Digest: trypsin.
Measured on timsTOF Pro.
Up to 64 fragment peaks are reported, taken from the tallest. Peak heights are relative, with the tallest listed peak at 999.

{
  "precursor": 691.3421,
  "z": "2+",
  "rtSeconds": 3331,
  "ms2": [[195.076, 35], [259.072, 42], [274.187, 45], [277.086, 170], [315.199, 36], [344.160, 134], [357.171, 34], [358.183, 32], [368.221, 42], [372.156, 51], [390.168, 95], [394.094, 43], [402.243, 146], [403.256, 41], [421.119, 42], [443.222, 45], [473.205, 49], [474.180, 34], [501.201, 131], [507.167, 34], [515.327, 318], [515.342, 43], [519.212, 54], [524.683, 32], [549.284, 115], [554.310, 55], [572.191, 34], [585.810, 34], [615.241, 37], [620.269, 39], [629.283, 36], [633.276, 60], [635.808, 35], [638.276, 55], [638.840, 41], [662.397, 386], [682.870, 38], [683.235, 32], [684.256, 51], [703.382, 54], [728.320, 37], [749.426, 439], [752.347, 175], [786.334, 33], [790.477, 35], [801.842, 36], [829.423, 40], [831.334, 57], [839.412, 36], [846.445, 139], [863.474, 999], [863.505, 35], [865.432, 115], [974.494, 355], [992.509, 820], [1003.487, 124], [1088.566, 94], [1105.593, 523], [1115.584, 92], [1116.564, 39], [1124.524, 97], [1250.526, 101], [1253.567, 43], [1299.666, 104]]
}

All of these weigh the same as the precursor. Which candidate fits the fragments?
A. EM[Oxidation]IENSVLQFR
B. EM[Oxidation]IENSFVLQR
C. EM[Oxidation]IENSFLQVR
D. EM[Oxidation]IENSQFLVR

Candidate C. Matches among the b and y ions: 8 for A, 9 for B, 11 for C and 9 for D.

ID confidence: firm, 99%
Assigned peaks:
y2: 274.187
y3: 402.243
y4: 515.327
y5: 662.397
y6: 749.426
y7: 863.474
y8: 992.509
y9: 1105.593
b2: 277.086
b3: 390.168
b4: 519.212
y7-NH3: 846.445
y8-H2O: 974.494
y9-NH3: 1088.566
b2-H2O: 259.072
b3-H2O: 372.156
b4-H2O: 501.201
b5-H2O: 615.241